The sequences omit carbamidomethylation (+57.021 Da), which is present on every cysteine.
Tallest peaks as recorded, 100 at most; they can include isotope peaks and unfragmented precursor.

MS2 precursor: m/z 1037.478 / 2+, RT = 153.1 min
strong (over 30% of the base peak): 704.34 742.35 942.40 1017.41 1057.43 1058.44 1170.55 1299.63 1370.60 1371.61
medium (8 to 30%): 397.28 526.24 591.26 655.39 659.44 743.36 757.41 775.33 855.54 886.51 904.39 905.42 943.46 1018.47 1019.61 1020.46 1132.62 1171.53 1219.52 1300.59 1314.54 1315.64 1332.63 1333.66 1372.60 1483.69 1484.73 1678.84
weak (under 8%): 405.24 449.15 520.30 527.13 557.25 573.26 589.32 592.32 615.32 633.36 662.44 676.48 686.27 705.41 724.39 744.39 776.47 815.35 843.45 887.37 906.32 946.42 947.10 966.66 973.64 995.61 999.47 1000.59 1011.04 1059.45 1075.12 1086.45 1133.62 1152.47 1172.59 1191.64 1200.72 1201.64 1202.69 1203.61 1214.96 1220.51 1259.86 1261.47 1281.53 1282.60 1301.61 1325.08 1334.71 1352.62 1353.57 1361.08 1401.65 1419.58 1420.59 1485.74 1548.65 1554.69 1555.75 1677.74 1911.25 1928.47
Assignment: AAFDDAIAELDSLSEESYK
How sure: firm
Calculated mass: 2072.9426 Da
Cleavages seen: 13 of 18
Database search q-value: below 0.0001
Neutral mass: 2072.941 Da
Identified fragments: 397.28 [y(3)+], 526.24 [y(4)+], 655.39 [y(5)+], 742.35 [y(6)+], 855.54 [y(7)+], 942.40 [y(8)+], 1057.43 [y(9)+], 1170.55 [y(10)+], 1299.63 [y(11)+], 1370.60 [y(12)+], 1483.69 [y(13)+], 1554.69 [y(14)+], 405.24 [b(4)+], 520.30 [b(5)+], 591.26 [b(6)+], 704.34 [b(7)+], 775.33 [b(8)+], 904.39 [b(9)+], 1017.41 [b(10)+], 1132.62 [b(11)+], 1219.52 [b(12)+], 1332.63 [b(13)+], 1419.58 [b(14)+], 1548.65 [b(15)+], 1677.74 [b(16)+], 724.39 [y(6)-H2O+], 1152.47 [y(10)-H2O+], 1281.53 [y(11)-H2O+], 1352.62 [y(12)-H2O+], 573.26 [b(6)-H2O+], 686.27 [b(7)-H2O+], 757.41 [b(8)-H2O+], 886.51 [b(9)-H2O+], 999.47 [b(10)-H2O+], 1314.54 [b(13)-H2O+], 1401.65 [b(14)-H2O+], 1191.64 [a(12)+], 527.13 [y(4)+ isotope], 592.32 [b(6)+ isotope], 705.41 [b(7)+ isotope], 743.36 [y(6)+ isotope], 776.47 [b(8)+ isotope], 887.37 [b(9)-H2O+ isotope], 905.42 [b(9)+ isotope], 943.46 [y(8)+ isotope], 1018.47 [b(10)+ isotope], 1058.44 [y(9)+ isotope], 1133.62 [b(11)+ isotope], 1171.53 [y(10)+ isotope], 1220.51 [b(12)+ isotope], 1300.59 [y(11)+ isotope], 1315.64 [b(13)-H2O+ isotope], 1333.66 [b(13)+ isotope], 1371.61 [y(12)+ isotope], 1420.59 [b(14)+ isotope], 1484.73 [y(13)+ isotope], 1555.75 [y(14)+ isotope], 1678.84 [b(16)+ isotope]

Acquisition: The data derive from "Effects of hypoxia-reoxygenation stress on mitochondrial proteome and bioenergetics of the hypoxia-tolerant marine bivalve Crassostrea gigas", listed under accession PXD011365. Material from Magallana gigas was analysed. Conditions of this sample: material: gill mitochondria; extract: phosphoprotein-enriched mitochondrial proteins. Protein cleavage by trypsin. Fragmentation was done with CID. Expect fragment mass errors of up to 0.5 m/z.